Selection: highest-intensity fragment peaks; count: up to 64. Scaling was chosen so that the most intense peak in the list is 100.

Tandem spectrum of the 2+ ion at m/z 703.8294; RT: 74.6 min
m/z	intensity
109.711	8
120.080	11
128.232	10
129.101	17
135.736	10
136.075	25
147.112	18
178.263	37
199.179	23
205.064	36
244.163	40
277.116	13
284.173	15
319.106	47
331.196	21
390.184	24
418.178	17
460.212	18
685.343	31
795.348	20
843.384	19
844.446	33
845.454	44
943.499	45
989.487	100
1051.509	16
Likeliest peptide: M[Oxidation]GNVPFANEFHK
Estimated confidence: 90%
PTMs: oxidation on M1
Backbone bonds with an ion: 5 of 11
Order not shown by the fragments: M1-G2, P5-F10
Peaks accounted for:
120.080 → imm F
129.101 → y1-H2O
147.112 → y1
205.064 → b2
284.173 → y2
319.106 → b3
418.178 → b4
989.487 → y8

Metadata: The sample: organism: Saccharomyces cerevisiae. Proteins were cut into peptides with trypsin. The data were collected using HCD fragmentation.